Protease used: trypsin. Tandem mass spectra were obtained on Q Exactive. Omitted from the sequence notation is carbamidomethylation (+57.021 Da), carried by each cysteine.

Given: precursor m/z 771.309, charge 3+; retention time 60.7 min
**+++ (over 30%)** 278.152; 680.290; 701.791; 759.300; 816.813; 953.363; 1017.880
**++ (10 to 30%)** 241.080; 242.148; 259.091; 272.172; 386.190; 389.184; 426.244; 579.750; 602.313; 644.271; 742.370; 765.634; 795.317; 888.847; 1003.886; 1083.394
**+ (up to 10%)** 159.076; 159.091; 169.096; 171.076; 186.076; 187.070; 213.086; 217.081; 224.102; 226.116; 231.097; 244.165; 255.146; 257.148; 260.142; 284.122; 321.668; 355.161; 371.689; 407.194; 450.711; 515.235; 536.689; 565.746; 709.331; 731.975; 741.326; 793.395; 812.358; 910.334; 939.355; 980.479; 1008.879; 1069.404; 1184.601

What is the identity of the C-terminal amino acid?
Lysine (K)

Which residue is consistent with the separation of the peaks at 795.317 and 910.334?
The residue matching the gap of 115.017 is aspartate (D), residue mass 115.027.

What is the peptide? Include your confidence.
{"RRAEEEEEEEDDDSGEEMK": 0.99}

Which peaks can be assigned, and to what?
ion	m/z
int. GE-CO	159.076
int. GE	187.070
int. EE-CO	231.097
int. EE-H2O	241.080
b4 2+	257.148
int. EE	259.091
y2-H2O	260.142
y2	278.152
b5 2+	321.668
b6 2+	386.190
y3-H2O	389.184
y3	407.194
b7 2+	450.711
b8 2+	515.235
b9 2+	579.750
b10 2+	644.271
y6	680.290
b11 2+	701.791
b12 2+	759.300
parent-NH3 3+	765.634
y7	795.317
b13 2+	816.813
b15 2+	888.847
y8	910.334
b16 2+	953.363
b17-H2O 2+	1008.879
b17 2+	1017.880
y18-H2O 2+	1069.404
b18 2+	1083.394

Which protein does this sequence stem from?
Dematin (DMTN, I0FPW9, Macaca mulatta), residues 213 to 231; the same sequence is also encoded elsewhere (other genes: 1).

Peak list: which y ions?
y2, y3, y6, y7 and y8.

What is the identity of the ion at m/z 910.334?
The m/z 910.334 peak is y8, meaning the last 8 residues (DDSGEEMK), charge 1+.

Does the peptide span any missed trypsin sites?
2, on the C-terminal side of R1 and R2.